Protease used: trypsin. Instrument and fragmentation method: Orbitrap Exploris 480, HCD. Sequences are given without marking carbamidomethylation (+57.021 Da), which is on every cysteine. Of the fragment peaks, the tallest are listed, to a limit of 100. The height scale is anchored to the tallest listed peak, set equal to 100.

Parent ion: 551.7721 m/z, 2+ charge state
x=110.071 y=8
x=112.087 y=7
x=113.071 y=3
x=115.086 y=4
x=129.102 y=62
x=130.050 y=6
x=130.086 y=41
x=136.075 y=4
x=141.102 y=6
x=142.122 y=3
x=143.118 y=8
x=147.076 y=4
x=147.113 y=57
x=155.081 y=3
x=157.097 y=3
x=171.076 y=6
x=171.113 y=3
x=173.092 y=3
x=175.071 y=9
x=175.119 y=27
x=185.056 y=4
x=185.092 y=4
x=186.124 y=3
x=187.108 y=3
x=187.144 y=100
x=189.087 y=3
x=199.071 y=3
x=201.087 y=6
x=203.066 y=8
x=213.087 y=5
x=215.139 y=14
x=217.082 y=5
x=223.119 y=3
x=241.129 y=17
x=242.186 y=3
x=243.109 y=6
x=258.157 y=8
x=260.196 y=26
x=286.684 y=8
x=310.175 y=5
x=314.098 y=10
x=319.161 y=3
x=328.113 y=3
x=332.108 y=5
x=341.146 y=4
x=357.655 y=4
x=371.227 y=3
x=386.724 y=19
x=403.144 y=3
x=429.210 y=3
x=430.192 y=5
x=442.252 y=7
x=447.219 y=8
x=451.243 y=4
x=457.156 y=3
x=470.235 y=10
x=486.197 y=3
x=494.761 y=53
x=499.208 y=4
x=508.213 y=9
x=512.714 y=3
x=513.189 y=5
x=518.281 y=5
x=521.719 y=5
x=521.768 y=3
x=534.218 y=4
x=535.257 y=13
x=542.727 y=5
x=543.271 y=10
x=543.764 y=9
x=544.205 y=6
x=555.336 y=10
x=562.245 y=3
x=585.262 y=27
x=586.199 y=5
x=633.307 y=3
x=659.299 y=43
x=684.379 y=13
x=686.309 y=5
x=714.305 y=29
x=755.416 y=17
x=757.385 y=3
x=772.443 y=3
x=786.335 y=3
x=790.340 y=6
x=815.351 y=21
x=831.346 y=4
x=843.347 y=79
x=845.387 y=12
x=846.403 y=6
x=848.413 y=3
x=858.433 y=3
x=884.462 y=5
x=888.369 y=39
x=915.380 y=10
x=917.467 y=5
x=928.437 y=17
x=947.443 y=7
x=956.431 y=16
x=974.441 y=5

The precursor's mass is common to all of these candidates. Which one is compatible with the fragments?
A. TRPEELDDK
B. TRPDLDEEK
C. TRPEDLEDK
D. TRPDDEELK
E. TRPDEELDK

(D)

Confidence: 0.99
Identified fragments:
m/z 843.347: b7
m/z 129.102: y1-H2O
m/z 147.113: y1
m/z 130.086: y1-NH3
m/z 714.305: b6
m/z 585.262: b5
m/z 260.196: y2
m/z 815.351: a7
m/z 928.437: a8
m/z 241.129: b2-NH3
m/z 956.431: b8
m/z 845.387: y7
m/z 470.235: b4
m/z 258.157: b2
m/z 112.087: immonium R-NH3
m/z 586.199: internal PDDEE
m/z 518.281: y4
m/z 686.309: a6
m/z 357.655: b6²⁺
m/z 371.227: y3-H2O
m/z 328.113: internal PDD
m/z 242.186: y2-H2O
m/z 457.156: internal PDDE
m/z 633.307: y5